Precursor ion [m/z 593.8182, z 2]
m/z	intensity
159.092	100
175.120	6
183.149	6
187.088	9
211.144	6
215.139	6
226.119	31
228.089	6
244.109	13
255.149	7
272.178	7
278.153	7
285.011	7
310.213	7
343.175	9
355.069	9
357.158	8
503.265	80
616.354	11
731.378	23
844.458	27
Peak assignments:
imm. W 159.092
int(IP-28) 183.149
int(IP) 211.144
int(PQ) 226.119
int(GW) 244.109
y2 278.153
b3 343.175
int(PQM) 357.158
y4 503.265
y5 616.354
y6 731.378
y7 844.458
Ranked matches:
#1 VGWLDIPQMK (prob. 0.99)
Modified residues: none; Mass error: +0.2 ppm; Explained intensity: 84%; Bond coverage: 5 of 9; Source protein: Adenylosuccinate synthetase (PURA, B8C8Q6)

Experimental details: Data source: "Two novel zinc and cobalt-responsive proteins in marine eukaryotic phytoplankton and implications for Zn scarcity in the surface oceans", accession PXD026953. Sample conditions: organism: Thalassiosira pseudonana; strain: CCMP1335; material: whole cells; treatment: cobalt added (no zinc); time: log phase; medium: EDTA-buffered trace metal seawater medium. Digested with trypsin. Note that the instrument was Q Exactive.